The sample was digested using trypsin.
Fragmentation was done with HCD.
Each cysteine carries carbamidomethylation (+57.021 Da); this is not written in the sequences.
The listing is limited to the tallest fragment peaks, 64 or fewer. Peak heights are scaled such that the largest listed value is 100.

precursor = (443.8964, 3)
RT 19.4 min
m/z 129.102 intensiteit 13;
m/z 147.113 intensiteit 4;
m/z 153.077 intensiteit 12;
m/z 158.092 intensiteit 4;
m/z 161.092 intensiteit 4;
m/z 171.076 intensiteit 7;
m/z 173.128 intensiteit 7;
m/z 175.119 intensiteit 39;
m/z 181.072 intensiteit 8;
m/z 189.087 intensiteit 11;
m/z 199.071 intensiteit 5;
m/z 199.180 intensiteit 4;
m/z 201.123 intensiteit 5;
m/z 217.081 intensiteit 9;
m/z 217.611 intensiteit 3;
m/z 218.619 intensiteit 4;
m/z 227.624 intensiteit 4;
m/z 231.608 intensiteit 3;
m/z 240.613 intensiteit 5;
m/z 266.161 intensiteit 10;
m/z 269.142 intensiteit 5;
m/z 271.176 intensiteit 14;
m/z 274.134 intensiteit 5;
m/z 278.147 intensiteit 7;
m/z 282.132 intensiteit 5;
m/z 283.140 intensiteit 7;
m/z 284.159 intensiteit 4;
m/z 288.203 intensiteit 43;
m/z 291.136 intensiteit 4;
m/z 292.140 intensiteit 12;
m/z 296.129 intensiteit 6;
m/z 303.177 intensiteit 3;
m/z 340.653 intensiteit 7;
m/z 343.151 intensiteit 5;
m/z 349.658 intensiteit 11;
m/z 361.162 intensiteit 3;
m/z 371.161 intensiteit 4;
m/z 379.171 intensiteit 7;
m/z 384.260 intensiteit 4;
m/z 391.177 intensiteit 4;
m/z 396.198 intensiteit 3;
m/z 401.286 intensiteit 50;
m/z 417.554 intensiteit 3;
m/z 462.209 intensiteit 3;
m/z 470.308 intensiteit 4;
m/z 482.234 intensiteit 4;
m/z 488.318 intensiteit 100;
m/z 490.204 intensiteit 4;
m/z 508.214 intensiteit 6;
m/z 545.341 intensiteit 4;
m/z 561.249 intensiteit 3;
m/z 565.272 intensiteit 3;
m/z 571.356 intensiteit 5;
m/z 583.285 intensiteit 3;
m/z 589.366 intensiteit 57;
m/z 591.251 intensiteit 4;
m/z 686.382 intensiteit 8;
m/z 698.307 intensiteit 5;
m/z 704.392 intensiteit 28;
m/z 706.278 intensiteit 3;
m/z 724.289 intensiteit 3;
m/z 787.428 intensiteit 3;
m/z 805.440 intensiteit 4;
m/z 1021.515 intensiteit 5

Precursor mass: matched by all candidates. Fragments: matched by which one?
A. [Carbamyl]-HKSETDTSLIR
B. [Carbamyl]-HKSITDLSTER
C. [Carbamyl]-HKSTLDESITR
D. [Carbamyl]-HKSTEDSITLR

Best fit: A
Looking at matched b and y ions, we get 11 for A, 4 for B, 4 for C and 8 for D.

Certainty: firm
Annotation: 488.318 (y4), 589.366 (y5), 401.286 (y3), 288.203 (y2), 175.119 (y1), 704.392 (y6), 271.176 (y2-NH3), 292.140 (b2-NH3), 153.077 (a1), 189.087 (int(TS)), 217.081 (int(SE)), 686.382 (y6-H2O), 181.072 (b1), 173.128 (int(SL-CO)), 171.076 (int(TS-H2O)), 379.171 (b3-NH3), 508.214 (b4-NH3), 201.123 (int(SL)), 199.071 (int(SE-H2O)), 571.356 (y5-H2O), 1021.515 (y9), 158.092 (y1-NH3), 470.308 (y4-H2O), 805.440 (y7), 161.092 (int(TS-CO)), 371.161 (b6++), 384.260 (y3-NH3), 724.289 (b6-NH3), 787.428 (y7-H2O), 396.198 (b3)